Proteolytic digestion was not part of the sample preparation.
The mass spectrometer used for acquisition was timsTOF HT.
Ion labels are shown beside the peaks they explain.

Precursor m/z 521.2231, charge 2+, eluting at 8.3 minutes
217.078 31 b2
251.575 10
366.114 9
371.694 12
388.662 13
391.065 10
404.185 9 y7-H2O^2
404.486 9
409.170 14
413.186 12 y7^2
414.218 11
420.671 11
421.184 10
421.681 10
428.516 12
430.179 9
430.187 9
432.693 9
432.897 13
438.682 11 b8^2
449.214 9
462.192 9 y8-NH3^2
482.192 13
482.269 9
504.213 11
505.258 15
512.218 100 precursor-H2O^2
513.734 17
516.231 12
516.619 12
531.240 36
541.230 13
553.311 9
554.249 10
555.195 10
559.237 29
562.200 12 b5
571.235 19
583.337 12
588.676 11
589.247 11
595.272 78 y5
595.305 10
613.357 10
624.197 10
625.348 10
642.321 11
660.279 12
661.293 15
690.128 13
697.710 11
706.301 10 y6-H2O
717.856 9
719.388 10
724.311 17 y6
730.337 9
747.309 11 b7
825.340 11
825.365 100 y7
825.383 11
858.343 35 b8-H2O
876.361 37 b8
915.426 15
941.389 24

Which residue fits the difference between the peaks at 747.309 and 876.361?
Delta = 129.052; match: glutamate (E) (residue mass 129.043).

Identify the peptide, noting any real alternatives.
TDTEDKGEF (confidence 0.99)

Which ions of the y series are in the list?
y5, y6 and y7.

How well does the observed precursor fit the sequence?
m/z calculated: 521.2222. Resulting error: +1.7 ppm.